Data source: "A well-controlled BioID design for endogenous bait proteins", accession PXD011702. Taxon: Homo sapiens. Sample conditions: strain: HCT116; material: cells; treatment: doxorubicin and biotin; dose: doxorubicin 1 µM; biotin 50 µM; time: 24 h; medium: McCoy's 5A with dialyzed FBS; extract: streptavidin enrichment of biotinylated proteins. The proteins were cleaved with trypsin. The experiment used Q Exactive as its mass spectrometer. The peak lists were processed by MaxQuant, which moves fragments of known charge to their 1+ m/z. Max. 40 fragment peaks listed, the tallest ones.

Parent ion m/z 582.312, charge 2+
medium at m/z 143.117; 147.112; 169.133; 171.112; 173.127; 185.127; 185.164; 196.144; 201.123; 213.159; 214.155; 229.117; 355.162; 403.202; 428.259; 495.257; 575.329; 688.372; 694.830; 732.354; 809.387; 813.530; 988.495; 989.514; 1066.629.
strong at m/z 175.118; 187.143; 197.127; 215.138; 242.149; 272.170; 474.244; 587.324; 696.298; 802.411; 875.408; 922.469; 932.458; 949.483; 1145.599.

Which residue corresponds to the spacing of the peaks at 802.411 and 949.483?
Peak-to-peak difference 147.072; matches phenylalanine (F), residue mass 147.068.

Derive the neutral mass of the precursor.
In daltons, 1162.609, from (m/z − 1.00728) × 2.

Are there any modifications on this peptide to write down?
None.

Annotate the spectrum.
y1 = 175.12; y3 = 403.20; y4 = 474.24; y5 = 587.32; y6 = 688.37; y7 = 802.41; y8 = 949.48; b2 = 215.14; b9 = 989.51; y8-NH3 = 932.46; b2-H2O = 197.13; a2 = 187.14; internal LA = 185.13

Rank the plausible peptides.
TLFNTLANNR
Estimated probability: 99%

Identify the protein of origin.
Nuclear pore complex protein Nup214 (NUP214, P35658), residues 856 to 865.